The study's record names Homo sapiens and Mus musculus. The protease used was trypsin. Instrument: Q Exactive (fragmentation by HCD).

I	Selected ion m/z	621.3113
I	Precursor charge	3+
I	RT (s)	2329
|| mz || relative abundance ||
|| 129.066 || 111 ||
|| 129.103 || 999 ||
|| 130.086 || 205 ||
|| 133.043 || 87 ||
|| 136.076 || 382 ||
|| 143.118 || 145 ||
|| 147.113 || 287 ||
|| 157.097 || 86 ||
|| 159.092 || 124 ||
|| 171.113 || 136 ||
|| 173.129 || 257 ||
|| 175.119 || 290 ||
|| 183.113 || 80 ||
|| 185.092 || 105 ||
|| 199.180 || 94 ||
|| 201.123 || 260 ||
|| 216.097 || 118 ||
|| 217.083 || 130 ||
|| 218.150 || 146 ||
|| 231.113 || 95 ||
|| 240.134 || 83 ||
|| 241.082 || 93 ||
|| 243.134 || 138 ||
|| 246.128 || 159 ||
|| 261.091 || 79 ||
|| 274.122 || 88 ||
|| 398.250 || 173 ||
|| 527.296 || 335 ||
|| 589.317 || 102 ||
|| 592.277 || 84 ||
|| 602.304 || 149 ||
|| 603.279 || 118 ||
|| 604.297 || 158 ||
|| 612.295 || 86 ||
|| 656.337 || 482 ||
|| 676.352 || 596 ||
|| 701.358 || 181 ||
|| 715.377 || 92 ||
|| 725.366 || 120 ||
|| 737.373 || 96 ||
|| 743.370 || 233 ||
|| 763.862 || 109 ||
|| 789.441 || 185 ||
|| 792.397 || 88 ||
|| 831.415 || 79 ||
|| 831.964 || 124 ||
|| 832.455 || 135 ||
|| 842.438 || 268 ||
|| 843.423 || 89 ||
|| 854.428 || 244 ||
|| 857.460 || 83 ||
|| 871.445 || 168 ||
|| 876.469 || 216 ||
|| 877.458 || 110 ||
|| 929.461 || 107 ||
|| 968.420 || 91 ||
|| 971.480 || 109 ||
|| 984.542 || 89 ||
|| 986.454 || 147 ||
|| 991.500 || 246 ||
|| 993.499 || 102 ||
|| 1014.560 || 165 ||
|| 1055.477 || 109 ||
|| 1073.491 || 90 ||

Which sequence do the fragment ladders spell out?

Precursor m/z 621.3113, charge 3+, neutral mass 1860.912 Da.

y ions in order from the C-terminus, measured from water plus a proton (19.018):
y1 147.113: +128.095 = K
y2 218.150: +71.037 = A
y 589.317: +371.167 = a gap, left open
y 676.352: +87.035 = S
y 789.441: +113.089 = L/I
y 876.469: +87.028 = S
y 991.500: +115.031 = D
Difference between MH+ and the last y ion: 870.42 = a gap, left open

The b ions, taken from the N-terminus, build up from a proton (1.007):
b 398.250: +397.243 = a gap, left open
b 527.296: +129.046 = E
b 656.337: +129.041 = E
b 743.370: +87.033 = S
b 986.454: +243.084 = a gap that fits D + Q, or E + N, or G + W (order open)
b 1073.491: +87.037 = S

b 743.370 plus y 991.500 differs from the neutral mass plus two protons by 128.06 = Q

What the steps support is <gap 397.243>EESQDSLS<gap 371.167>AK; they leave the rest open. I and L are not distinguished.

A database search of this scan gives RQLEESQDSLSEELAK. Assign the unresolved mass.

397.243 Da is RQL, whose residues add up to 397.244.
371.167 Da is EEL, whose residues add up to 371.169.
Peptide mass: 1860.907 Da (calculated).

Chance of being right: 0.99
Ions assigned:
y1-H2O 129.10
y1-NH3 130.09
y1 147.11
y2-NH3 201.12
y2 218.15
b3 398.25
b4 527.30
y5 589.32
b5 656.34
y6 676.35
a6 715.38
b6-H2O 725.37
b6 743.37
y7 789.44
y8 876.47
b8 986.45
y9 991.50
b9-H2O 1055.48
b9 1073.49